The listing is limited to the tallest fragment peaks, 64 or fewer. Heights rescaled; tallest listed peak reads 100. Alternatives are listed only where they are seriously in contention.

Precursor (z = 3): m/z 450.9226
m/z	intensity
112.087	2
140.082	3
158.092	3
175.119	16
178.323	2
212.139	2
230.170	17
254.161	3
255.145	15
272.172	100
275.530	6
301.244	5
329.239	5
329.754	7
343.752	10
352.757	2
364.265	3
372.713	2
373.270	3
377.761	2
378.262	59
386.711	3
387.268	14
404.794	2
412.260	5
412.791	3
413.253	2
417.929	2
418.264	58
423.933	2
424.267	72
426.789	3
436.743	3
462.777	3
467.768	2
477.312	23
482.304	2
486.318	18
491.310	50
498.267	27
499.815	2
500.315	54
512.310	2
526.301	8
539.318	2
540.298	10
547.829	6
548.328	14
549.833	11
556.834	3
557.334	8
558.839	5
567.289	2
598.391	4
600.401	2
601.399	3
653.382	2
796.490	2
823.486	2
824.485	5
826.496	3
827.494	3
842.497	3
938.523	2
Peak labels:
y1 +R 175.119
y2 +P 272.172
y4 +PE 498.267
b1 +(+229.16)-V 329.239
b2²⁺ +K(+229.16) 343.752
b5²⁺ +S(+79.97)PE 540.298
y1-NH3 158.092
y2-H2O 254.161
y2-NH3 255.145
y5-H3PO4 567.289
y6-H3PO4²⁺ 462.777
b3-H3PO4²⁺ 378.262
b4-H3PO4²⁺ 426.789
b5-H3PO4²⁺ 491.310
a1 301.244
parent-H3PO4³⁺ 418.264
Imm-R-NH3 112.087
whole tag 230.170
Putative peptide: (+229.16)-VK(+229.16)S(+79.97)PEPR
How sure: 99%
Error: -1.1 ppm
Share of listed intensity explained: 54%
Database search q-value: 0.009
Source protein: Titin (Ttn, A2ASS6)
Residues: 34455-34461
Protein's organism: Mus musculus
Observed mass: 1349.746 Da

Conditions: The sample derives from Mus musculus. Recorded for this sample: strain: C57BL/6J; material: quadriceps muscle; extract: TiO2 phosphopeptide enrichment (acetyl-lysine flow-through); sex: female; mixed groups: young, aged, aged + Corylin, pooled reference. Digestion enzyme: trypsin. Instrument = Orbitrap Fusion Lumos.